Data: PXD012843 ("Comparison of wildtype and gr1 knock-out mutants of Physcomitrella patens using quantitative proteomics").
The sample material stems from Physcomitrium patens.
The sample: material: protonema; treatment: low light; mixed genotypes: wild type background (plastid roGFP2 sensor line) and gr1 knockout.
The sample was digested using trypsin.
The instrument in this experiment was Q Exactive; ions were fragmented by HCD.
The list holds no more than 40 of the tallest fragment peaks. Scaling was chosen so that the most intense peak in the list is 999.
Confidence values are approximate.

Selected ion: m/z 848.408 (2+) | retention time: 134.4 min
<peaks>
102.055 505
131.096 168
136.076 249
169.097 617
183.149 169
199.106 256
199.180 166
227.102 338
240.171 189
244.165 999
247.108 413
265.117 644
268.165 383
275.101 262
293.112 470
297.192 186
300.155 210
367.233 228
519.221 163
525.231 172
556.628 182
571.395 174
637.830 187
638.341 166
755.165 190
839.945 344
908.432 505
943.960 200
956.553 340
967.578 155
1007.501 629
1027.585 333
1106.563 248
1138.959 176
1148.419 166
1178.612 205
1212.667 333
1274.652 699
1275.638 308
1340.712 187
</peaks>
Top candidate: EYEPAVVAEVSYDPK - 0.90
Bond coverage: 6 of 14
Protein: SOUL heme-binding protein (LOC112277005, A9RNA0)
Protein's organism: Physcomitrium patens
Precursor neutral mass: 1694.801 Da
Order not fixed by the main ion series: E1-Y2, P4-A5, A8-D13, P14-K15
Fragment annotation: 102.055 [a1]; 136.076 [imm(Y)]; 169.097 [internal PA]; 199.106 [internal EP-CO]; 227.102 [internal EP]; 244.165 [y2]; 265.117 [a2]; 268.165 [internal PAV]; 275.101 [b2-H2O]; 293.112 [b2]; 300.155 [internal VAE]; 367.233 [internal PAVV]; 637.830 [y12 2+]; 908.432 [y8]; 1007.501 [y9]; 1106.563 [y10]; 1274.652 [y12]